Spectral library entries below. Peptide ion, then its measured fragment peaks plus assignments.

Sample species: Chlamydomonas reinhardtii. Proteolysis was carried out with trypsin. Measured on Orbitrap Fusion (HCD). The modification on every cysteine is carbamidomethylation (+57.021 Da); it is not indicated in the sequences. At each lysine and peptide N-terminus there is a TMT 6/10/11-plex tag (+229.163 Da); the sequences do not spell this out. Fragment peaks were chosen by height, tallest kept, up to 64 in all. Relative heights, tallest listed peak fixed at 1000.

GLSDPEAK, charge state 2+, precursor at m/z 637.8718
mz 173.150 | intensity 21
mz 173.476 | intensity 11
mz 176.160 | intensity 11
mz 230.116 | intensity 13
mz 230.171 | intensity 172 | assignment tag ion
mz 248.180 | intensity 12
mz 287.192 | intensity 49 | assignment b1
mz 372.282 | intensity 46 | assignment a2
mz 376.276 | intensity 109 | assignment y1
mz 400.277 | intensity 75 | assignment b2
mz 447.313 | intensity 133 | assignment y2
mz 459.317 | intensity 12 | assignment a3
mz 487.309 | intensity 53 | assignment b3
mz 504.334 | intensity 21
mz 505.321 | intensity 19
mz 516.279 | intensity 21
mz 518.288 | intensity 16
mz 519.293 | intensity 24
mz 530.350 | intensity 34
mz 544.362 | intensity 15
mz 575.368 | intensity 14
mz 576.359 | intensity 21 | assignment y3
mz 577.354 | intensity 10
mz 584.326 | intensity 20 | assignment b4-H2O
mz 589.836 | intensity 10
mz 601.333 | intensity 41
mz 602.336 | intensity 958 | assignment b4
mz 605.341 | intensity 13
mz 616.345 | intensity 43
mz 616.678 | intensity 35
mz 616.886 | intensity 41
mz 617.010 | intensity 18
mz 628.869 | intensity 66 | assignment precursor-H2O++
mz 655.398 | intensity 14 | assignment y4-H2O
mz 672.409 | intensity 34
mz 673.409 | intensity 1000 | assignment y4
mz 728.389 | intensity 17
mz 731.383 | intensity 13
mz 745.479 | intensity 12
mz 788.438 | intensity 38 | assignment y5
mz 800.440 | intensity 17 | assignment a6
mz 828.433 | intensity 84 | assignment b6
mz 875.469 | intensity 75 | assignment y6
mz 899.469 | intensity 43 | assignment b7
mz 917.477 | intensity 24
mz 945.559 | intensity 11
mz 988.558 | intensity 21 | assignment y7
mz 1045.574 | intensity 68
mz 1099.594 | intensity 16
mz 1101.601 | intensity 11
mz 1102.604 | intensity 28
mz 1103.621 | intensity 14
mz 1116.612 | intensity 11
mz 1117.610 | intensity 218
mz 1119.622 | intensity 202
mz 1120.621 | intensity 302
Match probability: 0.95

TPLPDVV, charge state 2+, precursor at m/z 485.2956
mz 118.086 | intensity 52 | assignment y1
mz 176.160 | intensity 11
mz 185.092 | intensity 24 | assignment internal-PD-CO
mz 200.642 | intensity 61
mz 211.144 | intensity 16 | assignment internal-PL
mz 213.087 | intensity 249 | assignment internal-PD
mz 214.640 | intensity 17
mz 217.155 | intensity 55 | assignment y2
mz 230.171 | intensity 42 | assignment tag ion
mz 266.151 | intensity 30
mz 284.161 | intensity 38
mz 287.192 | intensity 14
mz 303.223 | intensity 23 | assignment a1
mz 312.156 | intensity 45 | assignment internal-PDV
mz 331.218 | intensity 181 | assignment b1
mz 376.276 | intensity 29
mz 384.244 | intensity 34
mz 423.224 | intensity 20 | assignment internal-PLPD
mz 428.270 | intensity 12 | assignment b2
mz 429.233 | intensity 19 | assignment y4
mz 489.362 | intensity 10
mz 513.361 | intensity 120 | assignment a3
mz 540.353 | intensity 22
mz 541.356 | intensity 600 | assignment b3
mz 681.450 | intensity 24
mz 709.416 | intensity 19
mz 735.426 | intensity 28 | assignment b5-H2O
mz 752.437 | intensity 31
mz 753.436 | intensity 1000 | assignment b5
mz 824.511 | intensity 14 | assignment a6
mz 852.505 | intensity 62 | assignment b6
Match probability: 0.95